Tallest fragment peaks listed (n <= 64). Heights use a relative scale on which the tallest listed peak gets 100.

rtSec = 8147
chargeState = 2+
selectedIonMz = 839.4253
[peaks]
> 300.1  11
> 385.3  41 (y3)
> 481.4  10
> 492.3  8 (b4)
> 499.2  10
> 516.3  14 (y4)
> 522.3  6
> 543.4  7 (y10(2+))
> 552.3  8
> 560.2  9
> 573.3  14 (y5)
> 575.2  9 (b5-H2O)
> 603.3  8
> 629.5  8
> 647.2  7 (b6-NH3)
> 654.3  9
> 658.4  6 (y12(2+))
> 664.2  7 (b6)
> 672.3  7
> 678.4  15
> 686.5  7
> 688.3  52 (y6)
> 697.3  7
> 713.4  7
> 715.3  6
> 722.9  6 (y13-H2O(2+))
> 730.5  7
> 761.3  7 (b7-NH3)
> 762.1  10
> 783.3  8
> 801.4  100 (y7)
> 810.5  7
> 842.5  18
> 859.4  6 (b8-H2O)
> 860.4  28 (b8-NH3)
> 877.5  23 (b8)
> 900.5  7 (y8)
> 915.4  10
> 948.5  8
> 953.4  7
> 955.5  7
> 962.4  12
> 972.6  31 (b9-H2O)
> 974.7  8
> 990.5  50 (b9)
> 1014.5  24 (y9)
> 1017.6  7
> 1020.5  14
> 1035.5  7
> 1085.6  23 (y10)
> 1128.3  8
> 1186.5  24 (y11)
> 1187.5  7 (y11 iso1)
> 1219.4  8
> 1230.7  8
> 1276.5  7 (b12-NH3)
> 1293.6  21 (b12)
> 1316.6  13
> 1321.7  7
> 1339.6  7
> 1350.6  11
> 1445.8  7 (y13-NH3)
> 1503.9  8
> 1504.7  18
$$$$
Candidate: NTFETANVIN(+0.98)GMPLR [0.99]
Molecular formula: C72H116N20O24S
Calculated mass: 1676.8192 Da
Share of listed intensity explained: 61%
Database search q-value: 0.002
Measured neutral mass: 1676.836 Da

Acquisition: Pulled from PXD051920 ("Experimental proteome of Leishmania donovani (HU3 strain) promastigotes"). Taxonomy: Leishmania donovani. Protease: trypsin. MS/MS acquired on LTQ Orbitrap Velos. MS2 resolution: low (0.5 m/z tolerance).